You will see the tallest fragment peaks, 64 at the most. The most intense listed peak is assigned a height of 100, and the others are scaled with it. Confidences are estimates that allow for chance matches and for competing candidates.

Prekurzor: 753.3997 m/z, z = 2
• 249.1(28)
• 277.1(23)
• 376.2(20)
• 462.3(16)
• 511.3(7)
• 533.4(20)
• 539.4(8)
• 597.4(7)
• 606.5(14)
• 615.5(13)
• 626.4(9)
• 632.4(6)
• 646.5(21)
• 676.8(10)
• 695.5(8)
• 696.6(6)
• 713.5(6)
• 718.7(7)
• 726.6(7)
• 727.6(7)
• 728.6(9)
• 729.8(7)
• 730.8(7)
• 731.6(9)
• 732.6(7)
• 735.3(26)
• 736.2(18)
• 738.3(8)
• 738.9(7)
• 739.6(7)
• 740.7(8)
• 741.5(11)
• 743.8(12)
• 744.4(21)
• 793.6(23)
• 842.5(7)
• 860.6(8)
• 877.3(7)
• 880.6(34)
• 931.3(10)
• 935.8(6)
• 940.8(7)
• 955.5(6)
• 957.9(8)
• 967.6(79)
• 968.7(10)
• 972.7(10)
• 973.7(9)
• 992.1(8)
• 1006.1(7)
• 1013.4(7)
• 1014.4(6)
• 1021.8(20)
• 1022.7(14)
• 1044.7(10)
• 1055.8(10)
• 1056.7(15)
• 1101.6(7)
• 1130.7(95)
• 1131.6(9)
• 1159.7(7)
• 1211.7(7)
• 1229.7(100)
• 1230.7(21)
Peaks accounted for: 462.3 (y4); 533.4 (y5); 646.5 (y6); 793.6 (y7); 880.6 (y8); 967.6 (y9); 1130.7 (y10); 1229.7 (y11); 615.5 (y11 2+); 277.1 (b2); 376.2 (b3); 539.4 (b4); 626.4 (b5); 713.5 (b6); 860.6 (b7); 1044.7 (b9); 1159.7 (b10); 1211.7 (y11-H2O); 695.5 (b6-H2O); 842.5 (b7-H2O); 955.5 (b8-H2O); 249.1 (a2); 511.3 (a4); 744.4 (prec-H2O 2+); 968.7 (y9 13C); 1131.6 (y10 13C); 1230.7 (y11 13C)
First choice: YIVYSSFLADSIK
Confidence: almost certain, 99%
Competing matches: none
Elemental formula: C72H108N14O21 | Precursor mass error: +2.3 ppm | Matched intensity: 64% | Protein: Glycerophosphoryl diester phosphodiesterase (SAMN02745229_02764, A0A1M5ZW82)

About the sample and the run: Experimental condition: medium: YCFA medium. The protease used was trypsin. Fragmented using CID. Low-resolution MS/MS; allow 0.5 m/z on fragment masses.